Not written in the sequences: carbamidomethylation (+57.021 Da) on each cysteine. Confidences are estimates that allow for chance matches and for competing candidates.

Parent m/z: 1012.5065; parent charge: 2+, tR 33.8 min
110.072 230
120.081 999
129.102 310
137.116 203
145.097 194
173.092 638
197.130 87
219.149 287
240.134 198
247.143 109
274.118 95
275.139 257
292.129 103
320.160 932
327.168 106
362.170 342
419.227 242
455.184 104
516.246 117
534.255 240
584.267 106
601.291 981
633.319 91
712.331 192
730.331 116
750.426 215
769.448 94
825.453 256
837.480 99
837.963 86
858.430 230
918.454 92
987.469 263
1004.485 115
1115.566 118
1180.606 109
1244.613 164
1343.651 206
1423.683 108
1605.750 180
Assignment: TAFVDFVEKEKEPNNEK, 99%
PTMs: none | Theoretical neutral mass: 2022.9898 Da | Precursor error: +4.3 ppm | Matched intensity: 70% | Protein: Transcription factor COE3 (EBF3, Q9H4W6) | Position in protein: 87-103 | Taxon: Homo sapiens | Precursor neutral mass: 2022.998 Da | Order not shown by the fragments: T1-A2, F6-V7, P13-K17
Peak assignments:
110.072 230 unknown
120.081 999 imm. F
129.102 310 y1-H2O
137.116 203 unknown
145.097 194 a2
173.092 638 b2
197.130 87 unknown
219.149 287 internal-FV-CO
240.134 198 unknown
247.143 109 internal-FV
274.118 95 unknown
275.139 257 unknown
292.129 103 unknown
320.160 932 b3
327.168 106 unknown
362.170 342 internal-FVD
419.227 242 b4
455.184 104 internal-EPNN
516.246 117 b5-H2O
534.255 240 b5
584.267 106 y5-NH3
601.291 981 y5
633.319 91 unknown
712.331 192 y6-H2O
730.331 116 y6
750.426 215 unknown
769.448 94 unknown
825.453 256 unknown
837.480 99 unknown
837.963 86 unknown
858.430 230 y7
918.454 92 unknown
987.469 263 y8
1004.485 115 unknown
1115.566 118 y9
1180.606 109 unknown
1244.613 164 y10
1343.651 206 unknown
1423.683 108 unknown
1605.750 180 unknown

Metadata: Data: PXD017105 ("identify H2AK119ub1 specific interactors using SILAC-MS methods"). The sample was prepared from Homo sapiens. Sample details: strain: HEK293T; material: nuclear extract pull-down; extract: mononucleosome pull-down, in-gel digest; bait: H2AK119ub1 mononucleosome and unmodified H2A mononucleosome mixed. The proteins were cleaved with trypsin. Fragmentation: HCD; instrument: Q Exactive.